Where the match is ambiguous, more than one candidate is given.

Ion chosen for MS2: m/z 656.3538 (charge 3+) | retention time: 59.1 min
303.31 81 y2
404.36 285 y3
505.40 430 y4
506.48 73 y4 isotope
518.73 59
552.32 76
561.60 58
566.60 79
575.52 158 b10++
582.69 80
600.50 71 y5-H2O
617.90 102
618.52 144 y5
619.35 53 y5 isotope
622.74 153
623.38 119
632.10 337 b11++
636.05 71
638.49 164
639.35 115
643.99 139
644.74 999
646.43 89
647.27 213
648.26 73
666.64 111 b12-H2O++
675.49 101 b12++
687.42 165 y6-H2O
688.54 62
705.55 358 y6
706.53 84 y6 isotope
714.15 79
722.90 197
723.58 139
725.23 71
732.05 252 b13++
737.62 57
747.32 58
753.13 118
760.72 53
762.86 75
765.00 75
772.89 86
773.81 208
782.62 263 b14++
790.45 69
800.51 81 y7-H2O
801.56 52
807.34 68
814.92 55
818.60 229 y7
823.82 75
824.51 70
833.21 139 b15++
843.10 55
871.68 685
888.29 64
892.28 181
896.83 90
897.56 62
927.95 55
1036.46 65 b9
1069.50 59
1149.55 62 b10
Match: TVKEYVNSDILSLTTQR
Reliability: very strong, 99%
Explained intensity: 39%; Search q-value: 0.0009

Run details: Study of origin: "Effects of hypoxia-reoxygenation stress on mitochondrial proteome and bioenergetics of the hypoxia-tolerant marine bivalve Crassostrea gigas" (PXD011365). The material is from Magallana gigas. Conditions of this sample: material: gill mitochondria. Proteins were digested with trypsin. The data were collected using CID fragmentation. Low-resolution MS/MS; allow 0.5 m/z on fragment masses.